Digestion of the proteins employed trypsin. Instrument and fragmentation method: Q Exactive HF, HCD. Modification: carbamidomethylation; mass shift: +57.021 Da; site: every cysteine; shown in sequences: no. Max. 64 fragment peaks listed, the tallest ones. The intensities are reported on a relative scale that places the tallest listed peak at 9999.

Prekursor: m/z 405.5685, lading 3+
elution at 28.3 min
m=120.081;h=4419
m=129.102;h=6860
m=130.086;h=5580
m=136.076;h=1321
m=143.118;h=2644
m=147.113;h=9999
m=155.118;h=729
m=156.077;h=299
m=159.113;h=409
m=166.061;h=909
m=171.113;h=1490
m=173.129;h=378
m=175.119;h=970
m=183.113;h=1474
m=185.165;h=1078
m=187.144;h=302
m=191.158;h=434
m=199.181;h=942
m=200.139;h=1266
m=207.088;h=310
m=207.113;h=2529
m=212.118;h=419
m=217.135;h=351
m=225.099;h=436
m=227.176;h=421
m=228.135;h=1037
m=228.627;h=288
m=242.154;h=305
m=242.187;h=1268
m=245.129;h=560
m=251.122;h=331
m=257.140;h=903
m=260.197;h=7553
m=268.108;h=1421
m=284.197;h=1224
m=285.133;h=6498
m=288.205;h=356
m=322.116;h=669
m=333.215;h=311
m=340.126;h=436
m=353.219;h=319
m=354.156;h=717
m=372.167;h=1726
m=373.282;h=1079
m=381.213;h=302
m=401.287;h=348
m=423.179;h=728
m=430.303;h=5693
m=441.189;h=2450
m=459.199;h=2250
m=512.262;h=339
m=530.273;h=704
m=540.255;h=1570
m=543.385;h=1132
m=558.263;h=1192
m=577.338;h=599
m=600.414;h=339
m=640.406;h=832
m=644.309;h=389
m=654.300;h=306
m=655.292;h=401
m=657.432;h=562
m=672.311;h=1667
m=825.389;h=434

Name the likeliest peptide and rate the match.
FHSSVNLGILK (99%)

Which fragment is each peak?
* 147.113 = y1
* 260.197 = y2
* 129.102 = y1-H2O
* 285.133 = b2
* 430.303 = y4
* 130.086 = y1-NH3
* 120.081 = imm(F)
* 143.118 = internal LG-CO
* 441.189 = b4-H2O
* 459.199 = b4
* 372.167 = b3
* 672.311 = b6
* 540.255 = b5-H2O
* 171.113 = internal LG
* 242.187 = y2-H2O
* 200.139 = internal NL-CO
* 284.197 = internal LGI
* 558.263 = b5
* 543.385 = y5
* 373.282 = y3
* 228.135 = internal NL
* 199.181 = internal IL-CO
* 257.140 = a2
* 640.406 = y6-NH3
* 354.156 = b3-H2O
* 530.273 = a5
* 657.432 = y6
* 225.099 = internal HS
* 825.389 = b8-NH3
* 227.176 = internal IL
* 207.088 = internal HS-H2O
* 654.300 = b6-H2O
* 187.144 = y3^2+

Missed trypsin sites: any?
None.

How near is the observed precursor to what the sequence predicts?
Calculated m/z 405.5679 implies an error of +1.4 ppm.

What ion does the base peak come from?
m/z 147.113 is y1: the last residue (K), charge 1+.